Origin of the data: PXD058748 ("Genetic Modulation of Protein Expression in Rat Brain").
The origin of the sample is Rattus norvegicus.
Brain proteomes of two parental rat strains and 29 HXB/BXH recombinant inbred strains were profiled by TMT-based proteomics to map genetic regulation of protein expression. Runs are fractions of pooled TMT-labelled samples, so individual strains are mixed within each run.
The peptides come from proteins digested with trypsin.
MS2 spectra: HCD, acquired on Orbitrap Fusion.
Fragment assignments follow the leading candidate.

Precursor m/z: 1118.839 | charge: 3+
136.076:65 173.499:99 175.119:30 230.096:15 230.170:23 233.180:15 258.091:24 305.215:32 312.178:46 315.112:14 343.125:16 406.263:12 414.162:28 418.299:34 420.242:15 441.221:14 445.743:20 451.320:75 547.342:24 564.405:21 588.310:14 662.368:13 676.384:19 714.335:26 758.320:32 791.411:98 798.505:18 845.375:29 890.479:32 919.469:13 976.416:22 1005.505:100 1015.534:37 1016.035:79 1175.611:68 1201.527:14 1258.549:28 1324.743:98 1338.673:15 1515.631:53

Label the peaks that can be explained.
- y1+, 175.12
- y2+, 312.18
- y3+, 441.22
- y5+, 714.34
- y6+, 845.38
- y7+, 976.42
- y9+, 1201.53
- y10+, 1258.55
- y12+, 1515.63
- y12++, 758.32
- b1+, 418.30
- b2+, 547.34
- b3+, 676.38
- b4+, 791.41
- b5+, 890.48
- b6+, 1005.51
- b8+, 1175.61
- b9+, 1338.67
- int PC[Carbamidomethyl]-CO, 230.10
- int PC[Carbamidomethyl], 258.09
- int PC[Carbamidomethyl]G, 315.11
- Y immonium, 136.08
- intact tag, 305.22

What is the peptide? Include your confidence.
[TMTpro]-LEEDVDLGYVEDGTPC[Carbamidomethyl]GPQMMC[Carbamidomethyl]LEHR
Est. probability: 0.99

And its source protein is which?
ADAM metallopeptidase domain 22 (Adam22, A0A8I5Y6E8), residues 639 to 664 (other genes whose proteins hold it: 2).